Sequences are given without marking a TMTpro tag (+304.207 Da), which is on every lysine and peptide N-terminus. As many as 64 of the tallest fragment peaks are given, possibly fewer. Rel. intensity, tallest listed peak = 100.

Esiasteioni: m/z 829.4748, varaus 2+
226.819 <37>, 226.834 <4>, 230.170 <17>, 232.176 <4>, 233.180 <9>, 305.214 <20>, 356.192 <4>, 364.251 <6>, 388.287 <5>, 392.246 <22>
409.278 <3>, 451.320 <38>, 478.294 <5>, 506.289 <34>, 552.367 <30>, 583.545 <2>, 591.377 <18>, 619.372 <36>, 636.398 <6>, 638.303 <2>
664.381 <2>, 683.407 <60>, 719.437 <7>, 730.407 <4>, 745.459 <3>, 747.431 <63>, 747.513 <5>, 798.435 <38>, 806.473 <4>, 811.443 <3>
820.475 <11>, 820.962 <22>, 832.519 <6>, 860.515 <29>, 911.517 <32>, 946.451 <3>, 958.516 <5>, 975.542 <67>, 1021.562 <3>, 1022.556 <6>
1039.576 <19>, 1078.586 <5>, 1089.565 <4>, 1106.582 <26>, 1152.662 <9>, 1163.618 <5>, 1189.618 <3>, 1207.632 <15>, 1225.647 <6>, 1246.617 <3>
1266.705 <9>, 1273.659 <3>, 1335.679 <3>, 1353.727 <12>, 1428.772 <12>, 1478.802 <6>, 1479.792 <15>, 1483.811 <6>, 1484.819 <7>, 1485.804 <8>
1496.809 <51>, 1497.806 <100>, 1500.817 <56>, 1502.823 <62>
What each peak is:
451.320  y1 +K
552.367  y2 +T
683.407  y3 +M
798.435  y4 +D
911.517  y5 +L
1039.576  y6 +Q
1152.662  y7 +L
1266.705  y8 +N
392.246  b1 +S
506.289  b2 +N
619.372  b3 +L
747.431  b4 +Q
860.515  b5 +L
975.542  b6 +D
1106.582  b7 +M
1207.632  b8 +T
1021.562  y6-H2O
1022.556  y6-NH3
730.407  b4-NH3
958.516  b6-NH3
1089.565  b7-NH3
1189.618  b8-H2O
364.251  a1
478.294  a2
591.377  a3
719.437  a4
832.519  a5
1078.586  a7
820.475  prec-H2O^2
820.962  prec-NH3^2
356.192  internal NLQ
305.214  tag ion
Candidate: SNLQLDMTK, 99%
Modified residues: only the fixed ones; Monoisotopic mass: 1656.9366 Da; Error: -0.9 ppm; Backbone bonds with an ion: 8 of 8; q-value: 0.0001; Organism: Bdellovibrio bacteriovorus; Precursor neutral mass: 1656.935 Da; Residues whose order the peaks leave open: none

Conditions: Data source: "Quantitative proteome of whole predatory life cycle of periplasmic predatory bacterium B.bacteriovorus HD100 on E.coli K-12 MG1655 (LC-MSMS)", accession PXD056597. Biological source: Bdellovibrio bacteriovorus HD100. The sample: strain: HD100 and K-12 MG1655; material: cell pellet; genotype: wild type; medium: Ca/HEPES buffer. Protease for the digest: trypsin. Spectra were acquired on Orbitrap Fusion Lumos.